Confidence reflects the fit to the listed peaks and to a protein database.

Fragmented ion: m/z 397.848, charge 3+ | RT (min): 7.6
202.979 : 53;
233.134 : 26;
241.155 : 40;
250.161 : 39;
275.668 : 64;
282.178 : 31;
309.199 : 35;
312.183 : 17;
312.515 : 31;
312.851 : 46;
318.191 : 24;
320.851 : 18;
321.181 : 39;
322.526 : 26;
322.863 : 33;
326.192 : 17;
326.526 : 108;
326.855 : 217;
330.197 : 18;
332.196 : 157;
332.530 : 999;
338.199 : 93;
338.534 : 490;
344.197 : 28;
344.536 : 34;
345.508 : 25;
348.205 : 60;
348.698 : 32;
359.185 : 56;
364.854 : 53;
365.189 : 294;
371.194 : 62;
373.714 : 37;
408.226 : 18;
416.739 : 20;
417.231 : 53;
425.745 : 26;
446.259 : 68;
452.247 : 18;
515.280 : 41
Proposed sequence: SR[Label:13C(6)]S[Phospho]R[Label:13C(6)]S[Phospho]HQR[Label:13C(6)] (25%)
Observed mass: 1190.522 Da
Peak assignments:
202.979 : 53 (n/a);
233.134 : 26 (b2-NH3+);
241.155 : 40 (b4-H3PO4++);
250.161 : 39 (b2+);
275.668 : 64 (n/a);
282.178 : 31 (n/a);
309.199 : 35 (y2+);
312.183 : 17 (n/a);
312.515 : 31 (n/a);
312.851 : 46 (n/a);
318.191 : 24 (n/a);
320.851 : 18 (n/a);
321.181 : 39 (n/a);
322.526 : 26 (n/a);
322.863 : 33 (n/a);
326.192 : 17 (n/a);
326.526 : 108 (n/a);
326.855 : 217 (n/a);
330.197 : 18 (n/a);
332.196 : 157 (n/a);
332.530 : 999 (n/a);
338.199 : 93 (n/a);
338.534 : 490 (n/a);
344.197 : 28 (n/a);
344.536 : 34 (n/a);
345.508 : 25 (n/a);
348.205 : 60 (n/a);
348.698 : 32 (n/a);
359.185 : 56 (n/a);
364.854 : 53 (n/a);
365.189 : 294 (prec-H3PO4+++);
371.194 : 62 (n/a);
373.714 : 37 (n/a);
408.226 : 18 (n/a);
416.739 : 20 (n/a);
417.231 : 53 (n/a);
425.745 : 26 (n/a);
446.259 : 68 (y3+);
452.247 : 18 (n/a);
515.280 : 41 (y4-H3PO4+)

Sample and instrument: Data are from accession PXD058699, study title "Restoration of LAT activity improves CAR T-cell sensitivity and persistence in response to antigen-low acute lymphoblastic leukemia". The material is from Homo sapiens. The sample: strain: Jurkat (CD22BBz CAR clone) co-incubated with NALM6; material: cells; time: 15 min co-incubation; extract: phosphopeptides (TiO2 and Fe-NTA enrichment); fraction: high pH fraction 11. The sample was digested using trypsin. Note that the data were acquired on Q Exactive HF-X with HCD fragmentation.